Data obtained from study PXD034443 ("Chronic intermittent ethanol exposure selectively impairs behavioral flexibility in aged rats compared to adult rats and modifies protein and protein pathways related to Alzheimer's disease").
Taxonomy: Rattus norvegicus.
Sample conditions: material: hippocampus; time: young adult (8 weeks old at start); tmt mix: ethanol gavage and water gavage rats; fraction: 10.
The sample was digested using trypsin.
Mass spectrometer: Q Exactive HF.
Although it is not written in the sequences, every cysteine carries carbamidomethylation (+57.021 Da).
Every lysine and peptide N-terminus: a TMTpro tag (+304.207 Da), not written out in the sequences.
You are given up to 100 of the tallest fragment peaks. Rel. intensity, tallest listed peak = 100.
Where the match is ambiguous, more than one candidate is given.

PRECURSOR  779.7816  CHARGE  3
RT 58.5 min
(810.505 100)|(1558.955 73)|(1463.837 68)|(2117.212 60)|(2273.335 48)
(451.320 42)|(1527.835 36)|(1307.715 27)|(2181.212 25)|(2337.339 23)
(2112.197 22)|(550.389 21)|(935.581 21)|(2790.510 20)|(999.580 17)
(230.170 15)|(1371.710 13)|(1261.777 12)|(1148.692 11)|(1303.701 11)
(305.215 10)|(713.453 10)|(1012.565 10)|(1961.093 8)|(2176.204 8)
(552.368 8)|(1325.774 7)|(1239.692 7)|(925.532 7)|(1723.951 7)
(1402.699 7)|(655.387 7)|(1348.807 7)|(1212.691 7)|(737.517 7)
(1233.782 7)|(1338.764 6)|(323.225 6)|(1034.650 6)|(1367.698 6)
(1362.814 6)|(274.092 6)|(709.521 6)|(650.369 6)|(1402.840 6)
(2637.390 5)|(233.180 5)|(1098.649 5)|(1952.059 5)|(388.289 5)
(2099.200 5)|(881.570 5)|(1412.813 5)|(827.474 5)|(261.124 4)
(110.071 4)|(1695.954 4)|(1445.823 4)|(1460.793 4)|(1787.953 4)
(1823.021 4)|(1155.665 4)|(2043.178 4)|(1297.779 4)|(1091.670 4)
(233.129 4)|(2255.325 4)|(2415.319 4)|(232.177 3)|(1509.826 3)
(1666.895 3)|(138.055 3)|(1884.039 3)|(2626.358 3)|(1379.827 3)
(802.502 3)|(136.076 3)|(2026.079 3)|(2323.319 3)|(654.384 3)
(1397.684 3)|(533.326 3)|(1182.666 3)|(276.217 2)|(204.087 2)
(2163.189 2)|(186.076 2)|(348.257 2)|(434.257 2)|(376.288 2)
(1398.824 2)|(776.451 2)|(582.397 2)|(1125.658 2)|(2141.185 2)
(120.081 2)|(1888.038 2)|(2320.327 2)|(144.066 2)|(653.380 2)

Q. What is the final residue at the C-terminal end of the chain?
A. It is lysine (K).

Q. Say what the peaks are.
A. 136.08: imm(Y), 305.22: cleaved tag, 451.32: y1, 550.39: y2, 654.38: b7-H2O^2+, 709.52: a1, 713.45: y3, 737.52: b1, 810.51: y4, 925.53: y5, 935.58: b3-CH4SO, 999.58: b3, 1012.57: y6, 1034.65: b4-CH4SO, 1091.67: b5-CH4SO, 1098.65: b4, 1125.66: y7, 1148.69: b6-CH4SO, 1155.67: b5, 1182.67: y8, 1212.69: b6, 1239.69: y9, 1261.78: b7-CH4SO, 1297.78: a7, 1325.77: b7, 1338.76: y10, 1348.81: b8-CH4SO, 1412.81: b8, 1463.84: b9-CH4SO, 1509.83: b9-H2O, 1527.84: b9, 1723.95: b11-CH4SO, 1787.95: b11, 1823.02: b12-CH4SO, 2337.34: p

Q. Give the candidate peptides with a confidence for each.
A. {"KM[Oxidation]DVGGLSDPYVK": "firm, 99%"}

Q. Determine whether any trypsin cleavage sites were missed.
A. Total missed: 1 (after K1).

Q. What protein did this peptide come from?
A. Synaptotagmin-5 (Syt5, P47861), residues 268 to 280; the same sequence is also encoded elsewhere (other genes: 2).

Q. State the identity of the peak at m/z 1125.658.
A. m/z 1125.658 represents y7, namely the last 7 residues (LSDPYVK), charge 1+.

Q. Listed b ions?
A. b1, b3, b4, b5, b6, b7, b8, b9 and b11.